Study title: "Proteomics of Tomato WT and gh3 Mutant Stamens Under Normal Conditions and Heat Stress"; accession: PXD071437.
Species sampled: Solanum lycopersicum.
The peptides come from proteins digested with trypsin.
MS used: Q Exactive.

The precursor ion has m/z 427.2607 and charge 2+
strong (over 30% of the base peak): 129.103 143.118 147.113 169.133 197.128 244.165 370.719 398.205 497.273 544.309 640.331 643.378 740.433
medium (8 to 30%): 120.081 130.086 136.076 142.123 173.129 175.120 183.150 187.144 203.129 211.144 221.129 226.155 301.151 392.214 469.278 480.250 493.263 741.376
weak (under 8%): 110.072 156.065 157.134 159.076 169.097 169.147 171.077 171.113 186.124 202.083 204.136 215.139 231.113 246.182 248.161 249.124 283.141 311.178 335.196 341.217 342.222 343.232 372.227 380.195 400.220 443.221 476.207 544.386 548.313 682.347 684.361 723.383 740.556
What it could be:
* IPVSNVPK: 99%
Formula: C39H68N10O11 | Precursor error: -0.1 ppm | Cleavages seen: 6 of 7 | Protein match: Proton pump-interactor 1 (LOC101256399, A0A3Q7HEM1) | Organism: Solanum lycopersicum | Neutral mass: 852.507 Da | Stretches of unproven order: S4-N5
Ion assignments: 129.103 -> y1-H2O, 130.086 -> y1-NH3, 147.113 -> y1, 183.150 -> a2, 211.144 -> b2, 226.155 -> y2-H2O, 244.165 -> y2, 283.141 -> int(VSN-H2O), 301.151 -> int(VSN), 343.232 -> y3, 370.719 -> y7(2+), 398.205 -> int(PVSN), 400.220 -> int(VSNV), 497.273 -> int(PVSNV), 544.309 -> y5, 643.378 -> y6, 740.433 -> y7
Probable second peptide in the scan: ITFTGSTK (2+), giving 215.139 -> b2, 248.161 -> y2, 392.214 -> y4, 493.263 -> y5, 640.331 -> y6, 741.376 -> y7